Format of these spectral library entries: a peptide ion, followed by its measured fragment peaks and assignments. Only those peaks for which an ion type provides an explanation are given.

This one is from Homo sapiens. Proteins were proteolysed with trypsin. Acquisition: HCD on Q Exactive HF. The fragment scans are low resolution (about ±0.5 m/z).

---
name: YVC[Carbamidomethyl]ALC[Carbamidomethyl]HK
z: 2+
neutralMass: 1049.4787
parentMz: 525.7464
peakList:
  129.1: 22  # y1-H2O
  147.1: 17  # y1
  235.1: 100  # a2
  263.2: 14  # b2
  266.2: 19  # y2-H2O
  284.2: 34  # y2
  395.2: 13  # a3
  444.2: 33  # y3
  557.3: 15  # y4
  628.3: 20  # y5
  771.3: 13  # y6-NH3
  788.4: 58  # y6
  789.4: 32  # y6 iso1
Match confidence: 0.99

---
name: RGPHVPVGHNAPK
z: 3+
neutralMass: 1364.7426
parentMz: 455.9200
peakList:
  129.1: 22  # y1-H2O or a1
  147.2: 10  # y1
  224.6: 57  # b4++
  244.2: 19  # y2
  274.1: 12  # y8+++ or b5++
  311.1: 11  # b3
  410.2: 19  # y8++
  420.2: 23  # a4
  448.2: 100  # b4
  449.2: 22  # b4 iso1
  547.3: 31  # b5
  548.3: 9  # b5 iso1
  623.3: 34  # y6
  722.5: 14  # y7
  819.5: 26  # y8
  820.5: 12  # y8 iso1
Match confidence: 0.99